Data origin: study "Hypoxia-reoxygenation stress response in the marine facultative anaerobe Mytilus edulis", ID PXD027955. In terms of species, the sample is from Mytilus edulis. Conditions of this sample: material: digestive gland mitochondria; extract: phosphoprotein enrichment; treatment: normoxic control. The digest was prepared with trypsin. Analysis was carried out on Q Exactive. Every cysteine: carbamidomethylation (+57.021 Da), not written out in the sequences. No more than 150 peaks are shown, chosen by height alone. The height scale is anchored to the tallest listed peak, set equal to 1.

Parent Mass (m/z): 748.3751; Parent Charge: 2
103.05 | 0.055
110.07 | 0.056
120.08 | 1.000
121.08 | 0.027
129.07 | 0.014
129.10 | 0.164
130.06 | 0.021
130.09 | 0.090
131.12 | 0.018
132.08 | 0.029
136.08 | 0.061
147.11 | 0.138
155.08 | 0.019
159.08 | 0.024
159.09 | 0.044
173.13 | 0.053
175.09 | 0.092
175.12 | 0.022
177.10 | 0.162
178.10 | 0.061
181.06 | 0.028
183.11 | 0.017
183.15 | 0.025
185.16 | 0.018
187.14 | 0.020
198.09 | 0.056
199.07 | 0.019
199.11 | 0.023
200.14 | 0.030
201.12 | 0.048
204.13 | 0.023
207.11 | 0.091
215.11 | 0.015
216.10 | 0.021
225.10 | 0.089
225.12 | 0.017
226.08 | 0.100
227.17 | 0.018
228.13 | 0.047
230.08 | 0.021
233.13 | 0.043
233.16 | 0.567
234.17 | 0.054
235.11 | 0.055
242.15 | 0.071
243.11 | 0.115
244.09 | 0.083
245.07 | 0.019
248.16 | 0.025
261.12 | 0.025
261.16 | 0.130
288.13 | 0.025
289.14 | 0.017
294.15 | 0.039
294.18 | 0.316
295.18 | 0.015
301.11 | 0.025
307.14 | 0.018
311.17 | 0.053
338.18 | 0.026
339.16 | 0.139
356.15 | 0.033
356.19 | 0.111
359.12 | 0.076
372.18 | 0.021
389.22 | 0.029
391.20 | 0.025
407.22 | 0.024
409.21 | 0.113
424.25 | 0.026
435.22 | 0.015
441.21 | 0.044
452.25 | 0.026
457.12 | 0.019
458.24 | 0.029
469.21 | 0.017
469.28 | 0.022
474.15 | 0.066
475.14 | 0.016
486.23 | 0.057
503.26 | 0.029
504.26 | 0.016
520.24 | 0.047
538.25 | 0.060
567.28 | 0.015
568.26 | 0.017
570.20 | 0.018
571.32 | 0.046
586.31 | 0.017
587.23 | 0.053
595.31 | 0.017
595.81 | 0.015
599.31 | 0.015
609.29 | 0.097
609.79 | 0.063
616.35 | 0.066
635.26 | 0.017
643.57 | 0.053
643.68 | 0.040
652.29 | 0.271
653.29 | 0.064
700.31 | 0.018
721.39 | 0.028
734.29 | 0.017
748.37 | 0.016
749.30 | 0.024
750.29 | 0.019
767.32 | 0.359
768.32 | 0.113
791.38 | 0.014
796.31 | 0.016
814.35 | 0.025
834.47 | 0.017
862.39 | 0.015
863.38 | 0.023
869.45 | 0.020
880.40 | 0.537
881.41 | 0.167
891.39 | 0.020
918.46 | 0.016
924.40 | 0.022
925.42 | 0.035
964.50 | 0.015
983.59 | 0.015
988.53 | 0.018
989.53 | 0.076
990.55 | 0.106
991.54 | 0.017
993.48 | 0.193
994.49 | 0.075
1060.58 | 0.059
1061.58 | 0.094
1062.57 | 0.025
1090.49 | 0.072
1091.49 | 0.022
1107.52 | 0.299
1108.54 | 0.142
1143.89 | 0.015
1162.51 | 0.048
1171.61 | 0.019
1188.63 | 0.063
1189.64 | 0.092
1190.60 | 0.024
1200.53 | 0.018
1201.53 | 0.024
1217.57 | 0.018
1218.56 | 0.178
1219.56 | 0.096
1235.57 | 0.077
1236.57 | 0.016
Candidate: FLQNLLDNEDFK
P(correct): 99%
Alternatives: none
Molecular formula: C68H102N16O22
Intensity explained: 67%
Cleavages seen: 10 of 11
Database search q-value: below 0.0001
Residues whose order the peaks leave open: F1-L2
Matched peaks: imm F = 120.08 | a(2) = 233.16 | y(7) = 880.40 | y(6) = 767.32 | y(2) = 294.18 | y(9) = 1107.52 | y(5) = 652.29 | y(8) = 993.48 | y(10)-NH3 = 1218.56 | y(7) 13C = 881.41 | y(1)-H2O = 129.10 | y(9) 13C = 1108.54 | y(1) = 147.11 | b(2) = 261.16 | int QN = 243.11 | y(6) 13C = 768.32 | y(3) = 409.21 | int LQN = 356.19 | int NE-H2O = 226.08 | y(10)-H2O 2+ = 609.29 | y(10)-NH3 13C = 1219.56 | y(1)-NH3 = 130.09 | int NE = 244.09 | y(10) = 1235.57 | int DNE = 359.12 | y(8) 13C = 994.49 | y(9)-NH3 = 1090.49 | int LQ = 242.15 | int DNED = 474.15 | b(5) = 616.35 | y(5) 13C = 653.29 | y(10)-H2O 2+ 13C = 609.79 | y(4) = 538.25 | b(4)-NH3 = 486.23 | a(2) 13C = 234.17 | int NL = 228.13 | y(4)-H2O = 520.24 | int NL-CO = 200.14 | b(3) = 389.22 | b(4) = 503.26 | imm F 13C = 121.08 | y(3)-H2O = 391.20 | y(7)-NH3 = 863.38 | int LQNL = 469.28 | y(9)-NH3 13C = 1091.49 | int NE-CO = 216.10 | int DN = 230.08 | y(6)-NH3 = 750.29 | int ED = 245.07 | y(10)-H2O = 1217.57 | int LL = 227.17 | y(5)-NH3 = 635.26 | prec 2+ = 748.37 | y(10) 13C = 1236.57 | int DNED 13C = 475.14 | b(5)-NH3 = 599.31 | int QN-CO = 215.11 | y(2) 13C = 295.18 | y(7)-H2O = 862.39